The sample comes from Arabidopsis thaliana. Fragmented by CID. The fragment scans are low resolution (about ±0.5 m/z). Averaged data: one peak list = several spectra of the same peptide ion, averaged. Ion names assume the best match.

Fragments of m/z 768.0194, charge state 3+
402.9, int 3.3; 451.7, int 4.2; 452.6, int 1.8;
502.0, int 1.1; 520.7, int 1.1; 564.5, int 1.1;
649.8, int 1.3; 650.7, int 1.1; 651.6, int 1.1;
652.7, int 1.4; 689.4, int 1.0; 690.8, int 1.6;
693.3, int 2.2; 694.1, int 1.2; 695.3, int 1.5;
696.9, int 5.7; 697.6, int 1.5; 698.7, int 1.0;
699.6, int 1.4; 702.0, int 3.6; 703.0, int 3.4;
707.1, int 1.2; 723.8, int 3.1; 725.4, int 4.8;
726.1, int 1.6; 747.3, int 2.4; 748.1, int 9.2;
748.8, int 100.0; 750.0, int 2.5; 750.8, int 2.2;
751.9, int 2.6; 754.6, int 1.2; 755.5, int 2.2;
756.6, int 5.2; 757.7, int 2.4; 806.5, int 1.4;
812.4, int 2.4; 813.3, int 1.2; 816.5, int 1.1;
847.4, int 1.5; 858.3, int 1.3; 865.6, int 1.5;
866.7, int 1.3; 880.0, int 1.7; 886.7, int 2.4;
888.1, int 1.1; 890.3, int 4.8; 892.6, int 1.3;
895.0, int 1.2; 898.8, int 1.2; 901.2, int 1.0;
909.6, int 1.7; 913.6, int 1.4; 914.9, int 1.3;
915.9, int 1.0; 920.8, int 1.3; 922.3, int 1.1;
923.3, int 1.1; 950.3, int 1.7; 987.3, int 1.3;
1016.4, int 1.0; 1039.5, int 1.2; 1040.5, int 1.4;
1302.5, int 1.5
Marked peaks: 451.7 is y8++, 748.8 is b15-H3PO4++ or y14-H2O++
Best hit: (+28.03)-LSSSPQC(+57.02)TLSGSS(+79.97)PPVGS(+79.97)LPK(+28.03)
Match confidence: less likely
Could also be: (+28.03)-LSSSPQC(+57.02)TLS(+79.97)GS(+79.97)SPPVGSLPK(+28.03) - less likely; (+28.03)-LSSSPQC(+57.02)TLS(+79.97)GSSPPVGS(+79.97)LPK(+28.03) - less likely; (+28.03)-LSSSPQC(+57.02)TLS(+79.97)GSS(+79.97)PPVGSLPK(+28.03) - less likely